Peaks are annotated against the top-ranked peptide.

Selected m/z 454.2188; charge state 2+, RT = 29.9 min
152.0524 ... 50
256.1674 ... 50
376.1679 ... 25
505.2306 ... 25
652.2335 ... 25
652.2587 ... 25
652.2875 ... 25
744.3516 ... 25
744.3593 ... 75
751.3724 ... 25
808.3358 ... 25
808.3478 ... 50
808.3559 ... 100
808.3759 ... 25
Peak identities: 256.1674 (b3) | 376.1679 (y7^2) | 505.2306 (y5) | 652.2587 (y6) | 744.3516 (y8-CH4SO) | 808.3478 (y8)
Likeliest peptide: VGVM[+15.9949]GGEDK (confidence 0.99)
Chemical formula: C36H62N10O15S | Calculated mass: 906.4117 Da | Precursor error: +12.5 ppm | Bonds covered: 4 of 8 | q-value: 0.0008 | Source protein: Rhodanese domain-containing protein (CHLRE_09g416850v5, A0A2K3DG19) | Organism: Chlamydomonas reinhardtii | Neutral mass: 906.423 Da | Residues whose order the peaks leave open: G5-K9

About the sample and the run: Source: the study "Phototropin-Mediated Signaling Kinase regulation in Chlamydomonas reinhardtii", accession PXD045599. Sample species: Chlamydomonas reinhardtii. Proteolytic enzyme: trypsin. MS instrument: TripleTOF 5600.